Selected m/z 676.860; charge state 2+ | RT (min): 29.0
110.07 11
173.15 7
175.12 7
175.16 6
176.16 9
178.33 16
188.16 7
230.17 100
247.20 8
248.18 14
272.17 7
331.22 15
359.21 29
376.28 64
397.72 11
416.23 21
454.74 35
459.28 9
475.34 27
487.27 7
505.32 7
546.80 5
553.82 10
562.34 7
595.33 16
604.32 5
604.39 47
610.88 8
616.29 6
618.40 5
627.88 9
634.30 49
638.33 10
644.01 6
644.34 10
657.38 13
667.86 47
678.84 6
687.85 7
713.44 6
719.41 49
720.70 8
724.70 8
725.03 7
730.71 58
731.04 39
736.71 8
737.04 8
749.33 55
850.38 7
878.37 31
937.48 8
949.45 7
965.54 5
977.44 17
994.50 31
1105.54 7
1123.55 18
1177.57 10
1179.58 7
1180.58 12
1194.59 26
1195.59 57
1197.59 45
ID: (tmt)-EGW(diox)DEVK(tmt) - very likely, 90%
Molecular formula: C54[13C]8H95N11[15N]2O20 | From protein: Nebulin (Neb, A0A571BF58) | Species: Mus musculus
Peak labels:
mz,ion
230.17,cleaved tag
376.28,y1
749.33,b4
719.41,y4
634.30,b3
667.86,p-H2O++
604.39,y3
994.50,y6
878.37,b5
359.21,b1
475.34,y2
416.23,b2
977.44,b6
331.22,a1
937.48,y5
850.38,a5
949.45,a6
616.29,b3-H2O

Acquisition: Species of origin: Mus musculus. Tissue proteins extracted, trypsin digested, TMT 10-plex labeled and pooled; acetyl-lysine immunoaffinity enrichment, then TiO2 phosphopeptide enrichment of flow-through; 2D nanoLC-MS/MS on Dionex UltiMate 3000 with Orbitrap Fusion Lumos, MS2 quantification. Sample conditions: strain: C57BL/6J; material: quadriceps muscle; extract: TiO2 phosphopeptide enrichment (acetyl-lysine flow-through); sex: male; mixed groups: young, aged, aged + Corylin, pooled reference. The protease used was trypsin. Note that the instrument was Orbitrap Fusion Lumos.